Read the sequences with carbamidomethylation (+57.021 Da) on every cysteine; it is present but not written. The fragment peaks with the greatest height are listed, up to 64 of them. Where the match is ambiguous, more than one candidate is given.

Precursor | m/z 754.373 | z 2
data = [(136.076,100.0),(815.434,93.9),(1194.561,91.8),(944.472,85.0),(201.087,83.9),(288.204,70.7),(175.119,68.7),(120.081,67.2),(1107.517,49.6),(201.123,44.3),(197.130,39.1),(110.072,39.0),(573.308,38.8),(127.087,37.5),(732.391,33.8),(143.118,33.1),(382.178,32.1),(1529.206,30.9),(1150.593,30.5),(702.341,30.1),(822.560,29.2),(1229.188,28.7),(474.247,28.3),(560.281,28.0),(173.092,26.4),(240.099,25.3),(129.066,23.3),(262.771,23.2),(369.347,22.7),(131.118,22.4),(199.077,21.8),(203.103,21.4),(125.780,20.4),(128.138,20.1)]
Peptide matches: {"EALSYEIEVNGQR": "almost certain, 99%"}
Chemical formula: C64H102N18O24 | Intensity explained: 48% | Cleavages seen: 8 of 12 | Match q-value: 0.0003 | Protein: Diaminopimelate epimerase (dapF, Q51564) | Precursor neutral mass: 1506.731 Da | Order not fixed by the main ion series: E1-A2, S4-Y5, N10-Q12
Explained peaks: 175.119: y_1, 474.247: y_4, 573.308: y_5, 702.341: y_6, 815.434: y_7, 944.472: y_8, 1194.561: y_10, 201.087: b_2, 173.092: a_2, 201.123: internal-LS, 136.076: imm. Y

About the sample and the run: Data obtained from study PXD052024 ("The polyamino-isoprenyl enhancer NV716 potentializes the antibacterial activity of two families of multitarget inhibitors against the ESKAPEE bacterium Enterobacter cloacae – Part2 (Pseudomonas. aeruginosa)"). Sample species: Pseudomonas aeruginosa BWHPSA046. Lysate (1 mg/mL) incubated with CyC32yne 200 µM or DMSO overnight; click reaction with desthiobiotin-PEG3-azide; acetone precipitation; streptavidin enrichment; in-gel trypsin digestion; nanoLC-MS/MS on Q Exactive Plus (HCD). Recorded for this sample: strain: PAO1; material: total cell lysate; extract: streptavidin enrichment of desthiobiotin-clicked proteins. Cleavage enzyme: trypsin. Data were collected on Q Exactive Plus. Charge deconvolution was applied to those fragments whose charge was readable.